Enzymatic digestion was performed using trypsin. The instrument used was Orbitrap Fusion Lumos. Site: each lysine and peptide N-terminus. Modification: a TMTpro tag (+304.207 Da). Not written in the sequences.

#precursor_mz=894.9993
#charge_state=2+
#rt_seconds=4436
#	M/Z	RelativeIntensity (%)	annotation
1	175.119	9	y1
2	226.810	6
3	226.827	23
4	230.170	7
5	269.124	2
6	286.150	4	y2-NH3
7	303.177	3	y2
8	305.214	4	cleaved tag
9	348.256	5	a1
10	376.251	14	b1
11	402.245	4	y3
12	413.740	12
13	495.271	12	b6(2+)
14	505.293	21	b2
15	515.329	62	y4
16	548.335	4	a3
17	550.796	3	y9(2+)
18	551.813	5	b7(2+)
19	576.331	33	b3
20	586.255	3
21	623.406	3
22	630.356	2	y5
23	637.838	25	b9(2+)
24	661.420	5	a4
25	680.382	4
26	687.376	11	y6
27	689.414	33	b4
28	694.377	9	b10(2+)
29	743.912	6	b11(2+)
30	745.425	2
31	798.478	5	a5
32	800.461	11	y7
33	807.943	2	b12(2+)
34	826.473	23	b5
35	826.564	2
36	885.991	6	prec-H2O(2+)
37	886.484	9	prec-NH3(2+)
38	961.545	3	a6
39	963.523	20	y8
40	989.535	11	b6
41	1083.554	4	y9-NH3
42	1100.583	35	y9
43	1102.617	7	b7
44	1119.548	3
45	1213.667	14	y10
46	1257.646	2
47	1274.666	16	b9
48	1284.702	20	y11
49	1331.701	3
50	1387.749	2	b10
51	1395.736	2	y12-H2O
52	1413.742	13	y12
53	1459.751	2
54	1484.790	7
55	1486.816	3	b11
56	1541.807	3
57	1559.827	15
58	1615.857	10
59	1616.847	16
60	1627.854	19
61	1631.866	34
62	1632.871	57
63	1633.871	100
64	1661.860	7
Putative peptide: AEAIHYIGDLVQR
Probability: 99%
Mods: only the fixed ones
Monoisotopic mass: 1787.9855 Da
Error: -0.8 ppm
Intensity explained: 58%
Cleavages seen: 12 of 12